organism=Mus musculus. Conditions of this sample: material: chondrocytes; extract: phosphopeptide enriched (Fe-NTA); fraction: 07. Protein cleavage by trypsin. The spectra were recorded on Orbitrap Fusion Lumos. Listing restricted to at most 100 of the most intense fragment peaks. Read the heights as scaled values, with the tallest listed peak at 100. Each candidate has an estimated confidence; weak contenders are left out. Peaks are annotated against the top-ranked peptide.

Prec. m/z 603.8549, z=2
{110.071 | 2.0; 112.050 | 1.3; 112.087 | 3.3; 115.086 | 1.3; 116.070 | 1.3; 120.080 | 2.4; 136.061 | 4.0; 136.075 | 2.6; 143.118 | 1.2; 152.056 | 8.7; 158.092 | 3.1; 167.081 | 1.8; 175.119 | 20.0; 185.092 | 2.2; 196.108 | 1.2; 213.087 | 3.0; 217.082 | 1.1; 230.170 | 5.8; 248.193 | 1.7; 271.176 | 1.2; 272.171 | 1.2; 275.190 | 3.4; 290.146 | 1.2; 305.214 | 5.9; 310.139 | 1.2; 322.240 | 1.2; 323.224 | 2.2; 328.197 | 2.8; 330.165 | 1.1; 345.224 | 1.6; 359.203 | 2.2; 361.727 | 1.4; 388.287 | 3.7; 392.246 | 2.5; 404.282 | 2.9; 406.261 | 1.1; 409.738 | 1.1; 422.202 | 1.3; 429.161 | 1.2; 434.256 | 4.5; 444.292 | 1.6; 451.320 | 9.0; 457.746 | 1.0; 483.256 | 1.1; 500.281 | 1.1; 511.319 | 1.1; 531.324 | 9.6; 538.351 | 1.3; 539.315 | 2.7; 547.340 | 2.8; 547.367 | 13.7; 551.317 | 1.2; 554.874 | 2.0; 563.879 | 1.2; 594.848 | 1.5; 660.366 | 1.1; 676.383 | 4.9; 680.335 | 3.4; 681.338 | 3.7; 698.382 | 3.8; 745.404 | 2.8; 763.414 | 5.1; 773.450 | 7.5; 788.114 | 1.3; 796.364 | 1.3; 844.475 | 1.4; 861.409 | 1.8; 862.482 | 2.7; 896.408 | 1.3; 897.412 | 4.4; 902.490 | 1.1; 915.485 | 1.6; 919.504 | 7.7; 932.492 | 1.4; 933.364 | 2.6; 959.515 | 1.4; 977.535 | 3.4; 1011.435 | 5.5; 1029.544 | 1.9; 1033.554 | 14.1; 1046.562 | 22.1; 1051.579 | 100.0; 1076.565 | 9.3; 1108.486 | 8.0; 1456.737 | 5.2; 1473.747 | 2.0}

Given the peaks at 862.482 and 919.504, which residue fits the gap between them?
Taking the difference yields 57.022, in agreement with glycine (G), residue mass 57.021.

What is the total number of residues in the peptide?
A total of 8 residues.

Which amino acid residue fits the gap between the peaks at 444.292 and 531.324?
The interval measures 87.032 and matches serine (S), residue mass 87.032.

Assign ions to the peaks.
175.119 -> y1 +R; 345.224 -> y3 +GI; 444.292 -> y4 +V; 531.324 -> y5 +S; 660.366 -> y6 +E; 773.450 -> y7 +L; 434.256 -> b1 +(tmtpro)-E; 547.340 -> b2 +L; 676.383 -> b3 +E; 763.414 -> b4 +S; 862.482 -> b5 +V; 919.504 -> b6 +G; 158.092 -> y1-NH3; 271.176 -> y2-NH3; 328.197 -> y3-NH3; 745.404 -> b4-H2O; 844.475 -> b5-H2O; 406.261 -> a1; 594.848 -> p-H2O++; 330.165 -> internal LES; 112.087 -> imm(R-NH3); 305.214 -> cleaved tag

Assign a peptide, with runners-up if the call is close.
  (tmtpro)-ELESVGIR 99%

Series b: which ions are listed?
b1, b2, b3, b4, b5 and b6.

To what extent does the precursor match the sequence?
m/z (calc) = 603.8543; error = +1.0 ppm.

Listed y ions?
y1, y3, y4, y5, y6 and y7.

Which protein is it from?
Developmentally-regulated GTP-binding protein 2 (Drg2, Q9QXB9), residues 162 to 169.